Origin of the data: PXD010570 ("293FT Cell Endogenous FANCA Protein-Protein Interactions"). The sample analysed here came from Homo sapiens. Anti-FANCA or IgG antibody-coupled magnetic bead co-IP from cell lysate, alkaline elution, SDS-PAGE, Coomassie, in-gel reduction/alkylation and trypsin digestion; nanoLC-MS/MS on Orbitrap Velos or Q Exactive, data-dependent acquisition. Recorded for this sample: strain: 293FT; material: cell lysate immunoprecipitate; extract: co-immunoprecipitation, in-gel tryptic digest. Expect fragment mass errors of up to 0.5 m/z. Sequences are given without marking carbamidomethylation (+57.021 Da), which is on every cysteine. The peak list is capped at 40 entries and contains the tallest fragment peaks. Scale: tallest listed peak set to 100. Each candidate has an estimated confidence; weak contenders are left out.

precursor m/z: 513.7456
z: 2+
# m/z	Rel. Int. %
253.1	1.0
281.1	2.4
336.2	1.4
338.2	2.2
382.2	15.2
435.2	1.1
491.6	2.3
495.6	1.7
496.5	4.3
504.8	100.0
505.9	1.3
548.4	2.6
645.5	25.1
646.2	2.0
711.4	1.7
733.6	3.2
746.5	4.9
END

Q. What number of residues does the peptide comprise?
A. 8 amino acid residues.

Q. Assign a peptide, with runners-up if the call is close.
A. {"(-17.03)-CHTPPLYR": "98%"}

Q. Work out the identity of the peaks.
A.
- b2, 281.1
- y2, 338.2
- b3, 382.2
- precursor-H2O++, 504.8
- y4, 548.4
- y5, 645.5
- y6, 746.5

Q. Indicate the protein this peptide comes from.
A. Large ribosomal subunit protein eL20 (RPL18A, Q02543), residues 22 to 29.